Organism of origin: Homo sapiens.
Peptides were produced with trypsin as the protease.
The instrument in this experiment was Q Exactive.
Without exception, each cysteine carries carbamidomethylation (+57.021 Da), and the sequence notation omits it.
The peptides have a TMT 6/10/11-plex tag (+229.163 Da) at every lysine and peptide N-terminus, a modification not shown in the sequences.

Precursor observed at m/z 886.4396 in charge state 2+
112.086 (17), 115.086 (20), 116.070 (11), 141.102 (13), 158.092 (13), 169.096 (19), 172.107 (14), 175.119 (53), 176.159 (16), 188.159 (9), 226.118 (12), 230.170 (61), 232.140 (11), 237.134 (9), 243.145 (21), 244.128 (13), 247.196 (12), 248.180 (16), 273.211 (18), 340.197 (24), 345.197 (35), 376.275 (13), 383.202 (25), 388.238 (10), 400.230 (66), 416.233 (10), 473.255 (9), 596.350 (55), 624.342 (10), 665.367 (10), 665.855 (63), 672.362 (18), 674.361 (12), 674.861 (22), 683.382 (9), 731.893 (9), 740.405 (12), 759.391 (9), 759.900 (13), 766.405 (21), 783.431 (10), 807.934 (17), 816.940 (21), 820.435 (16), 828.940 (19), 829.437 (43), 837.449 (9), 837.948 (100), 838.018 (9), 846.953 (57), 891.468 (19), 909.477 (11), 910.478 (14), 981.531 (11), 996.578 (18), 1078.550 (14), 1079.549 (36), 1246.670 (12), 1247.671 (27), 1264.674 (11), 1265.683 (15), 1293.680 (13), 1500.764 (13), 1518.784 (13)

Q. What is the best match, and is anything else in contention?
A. DAGGPRPES(+79.97)PVPAGR
Match probability: 99%
Other contenders: none in contention

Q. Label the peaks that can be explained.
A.
  112.086 R-NH3 immonium
  158.092 y1-NH3
  175.119 y1
  226.118 internal PAG
  230.170 cleaved tag
  232.140 y2
  345.197 b1
  383.202 y4-NH3
  388.238 a2
  400.230 y4
  416.233 b2
  473.255 b3
  596.350 y6
  665.367 y7-H3PO4
  766.405 b6-NH3
  783.431 b6
  837.449 prec-H3PO4 2+
  891.468 y9-H3PO4
  1078.550 b9-H3PO4

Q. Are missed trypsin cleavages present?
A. None present.

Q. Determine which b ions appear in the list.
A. b1, b2, b3 and b6.